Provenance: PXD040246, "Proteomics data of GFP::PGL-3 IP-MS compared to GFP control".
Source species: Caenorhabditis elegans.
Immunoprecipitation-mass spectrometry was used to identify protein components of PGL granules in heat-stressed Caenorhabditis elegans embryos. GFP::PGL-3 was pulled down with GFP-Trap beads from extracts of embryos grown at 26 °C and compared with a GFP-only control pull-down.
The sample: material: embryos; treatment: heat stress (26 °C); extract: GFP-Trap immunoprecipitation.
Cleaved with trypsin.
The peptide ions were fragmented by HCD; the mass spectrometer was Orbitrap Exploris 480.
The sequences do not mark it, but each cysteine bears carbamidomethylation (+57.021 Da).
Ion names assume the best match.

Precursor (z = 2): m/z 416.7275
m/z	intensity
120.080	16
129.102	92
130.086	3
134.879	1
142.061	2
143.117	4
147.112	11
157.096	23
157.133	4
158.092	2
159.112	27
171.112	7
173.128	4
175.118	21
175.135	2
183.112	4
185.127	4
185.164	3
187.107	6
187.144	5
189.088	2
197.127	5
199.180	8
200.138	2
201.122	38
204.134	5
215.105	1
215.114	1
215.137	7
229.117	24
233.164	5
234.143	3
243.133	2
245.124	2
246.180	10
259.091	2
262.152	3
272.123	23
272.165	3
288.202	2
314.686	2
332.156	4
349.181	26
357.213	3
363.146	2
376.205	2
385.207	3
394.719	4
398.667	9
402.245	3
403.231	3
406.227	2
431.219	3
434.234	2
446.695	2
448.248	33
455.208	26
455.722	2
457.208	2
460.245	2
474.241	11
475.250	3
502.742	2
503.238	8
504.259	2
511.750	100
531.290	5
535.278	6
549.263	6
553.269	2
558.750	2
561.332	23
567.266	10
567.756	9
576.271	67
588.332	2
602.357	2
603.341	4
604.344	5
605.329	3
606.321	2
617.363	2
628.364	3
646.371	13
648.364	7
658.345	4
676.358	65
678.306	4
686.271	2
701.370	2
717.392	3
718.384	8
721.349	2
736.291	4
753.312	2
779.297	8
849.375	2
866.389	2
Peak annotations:
mz,ion
129.102,a(2)
157.096,b(2)
158.092,y(1)-NH3
175.118,y(1)
245.124,y(2)-NH3
262.152,y(2)
272.123,b(3)
272.165,y(5)-H2O(2+)
332.156,y(3)-NH3
349.181,y(3)
357.213,a(4)
385.207,b(4)
431.219,y(4)-NH3
448.248,y(4)
561.332,y(5)
676.358,y(6)
Best hit: GVDLVSSR
P(correct): 0.90
Other contenders: none in contention
Elemental formula: C34H61N11O13; Error: -5.5 ppm; Matched intensity: 35%; Bonds covered: 6 of 7; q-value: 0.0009; Source protein: Protein hsr-9 (hsr-9, Q7JKP6); Residues: 895-902; Taxon: Caenorhabditis elegans